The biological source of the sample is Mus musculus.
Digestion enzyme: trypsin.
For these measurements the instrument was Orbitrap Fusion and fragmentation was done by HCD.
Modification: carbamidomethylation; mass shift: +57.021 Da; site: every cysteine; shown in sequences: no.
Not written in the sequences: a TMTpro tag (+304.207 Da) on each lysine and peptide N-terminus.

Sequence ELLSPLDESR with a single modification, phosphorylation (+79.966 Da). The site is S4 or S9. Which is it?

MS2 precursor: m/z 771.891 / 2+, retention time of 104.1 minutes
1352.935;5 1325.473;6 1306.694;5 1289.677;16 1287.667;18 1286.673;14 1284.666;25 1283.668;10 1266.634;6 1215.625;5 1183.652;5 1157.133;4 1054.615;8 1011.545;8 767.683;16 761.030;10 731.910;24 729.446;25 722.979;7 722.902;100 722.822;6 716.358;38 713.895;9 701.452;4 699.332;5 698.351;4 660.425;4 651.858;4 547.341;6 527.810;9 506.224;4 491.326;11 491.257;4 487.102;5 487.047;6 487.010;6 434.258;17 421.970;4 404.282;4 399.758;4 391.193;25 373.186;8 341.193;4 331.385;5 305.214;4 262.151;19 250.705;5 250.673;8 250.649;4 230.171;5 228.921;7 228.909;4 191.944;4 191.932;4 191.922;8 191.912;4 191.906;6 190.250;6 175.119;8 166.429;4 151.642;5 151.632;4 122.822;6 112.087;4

It is S4, and not S9, that fits y2 at 262.151, y3 at 391.193 and y6 at 716.358. The peptide is ELLS(ph)PLDESR, with the modification on S4.

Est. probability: 0.99
Assignments:
mz,ion
112.087,R-17 immonium
175.119,y1
262.151,y2
305.214,intact tag
373.186,y3-18
391.193,y3
434.258,b1
506.224,y4
547.341,b2
660.425,b3
698.351,y6-18
699.332,y6-17
716.358,y6
722.902,prec-98^2
729.446,b4-98
1011.545,y9-98
1054.615,b7-98
1183.652,b8-98